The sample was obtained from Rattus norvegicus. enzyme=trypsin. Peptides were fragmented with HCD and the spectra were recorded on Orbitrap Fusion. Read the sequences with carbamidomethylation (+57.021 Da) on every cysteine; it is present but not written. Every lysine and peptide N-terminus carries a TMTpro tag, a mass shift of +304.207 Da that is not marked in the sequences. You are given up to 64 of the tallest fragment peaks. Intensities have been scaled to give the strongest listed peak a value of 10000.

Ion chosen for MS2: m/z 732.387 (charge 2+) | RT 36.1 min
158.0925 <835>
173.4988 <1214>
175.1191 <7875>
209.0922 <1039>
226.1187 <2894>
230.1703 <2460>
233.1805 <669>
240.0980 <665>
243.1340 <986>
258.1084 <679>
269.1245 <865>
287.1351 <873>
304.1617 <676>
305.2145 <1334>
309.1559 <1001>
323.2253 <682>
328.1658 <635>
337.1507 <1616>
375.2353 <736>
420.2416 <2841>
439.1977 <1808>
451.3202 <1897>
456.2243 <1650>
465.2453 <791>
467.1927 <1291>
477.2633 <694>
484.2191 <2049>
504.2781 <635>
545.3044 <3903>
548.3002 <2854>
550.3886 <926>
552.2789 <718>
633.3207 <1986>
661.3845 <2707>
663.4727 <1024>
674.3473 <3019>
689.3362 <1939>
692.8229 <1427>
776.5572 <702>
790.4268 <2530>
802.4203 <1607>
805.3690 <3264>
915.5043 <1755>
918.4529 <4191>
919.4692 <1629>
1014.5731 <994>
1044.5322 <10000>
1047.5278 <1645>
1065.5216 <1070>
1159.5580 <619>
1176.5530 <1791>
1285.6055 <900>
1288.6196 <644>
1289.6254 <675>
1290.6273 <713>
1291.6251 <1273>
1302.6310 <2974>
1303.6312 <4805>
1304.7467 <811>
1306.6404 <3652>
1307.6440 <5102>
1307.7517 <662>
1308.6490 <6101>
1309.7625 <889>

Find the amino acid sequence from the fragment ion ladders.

The 2+ precursor ion, m/z 732.387, has neutral mass 1462.759 Da.

y-ion ladder, read starting at the C-terminus, from H2O plus a proton (19.018):
y1 175.1191: +156.1013 = R
y2 304.1617: +129.0426 = E
y4 545.3044: +241.1427 = maybe L/I + Q; order not shown
y5 674.3473: +129.0429 = E
y? 1044.5322: +370.1849 = unidentified residues
Delta mass, final y ion to intact peptide (MH+): 419.23 = D with the terminal +304.21

Reading the b ions from the N-terminus, with a proton (1.007) as the start:
b1 420.2416: +419.2343 = D with the terminal +304.21
b2 477.2633: +57.0217 = G
b3 548.3002: +71.0369 = A
b4 661.3845: +113.0843 = L/I
b5 790.4268: +129.0423 = E
b6 919.4692: +129.0424 = E
b7 1047.5278: +128.0586 = Q
From the last b ion to the whole peptide (MH+, less water): 398.23 = unidentified residues

b 1047.5278 plus y 304.1617 differs from the neutral mass plus two protons by 113.08 = L/I

For the matched peptide, DGALEEQIER, the calculated mass is 1462.759 Da. Note that the steps do not separate L from I.

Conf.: 0.99
Identified fragments: [(175.12, "y1"), (304.16, "y2"), (545.30, "y4"), (674.35, "y5"), (1044.53, "y9"), (420.24, "b1"), (477.26, "b2"), (548.30, "b3"), (661.38, "b4"), (790.43, "b5"), (919.47, "b6"), (1047.53, "b7"), (158.09, "y1-NH3"), (287.14, "y2-NH3"), (305.21, "tag ion")]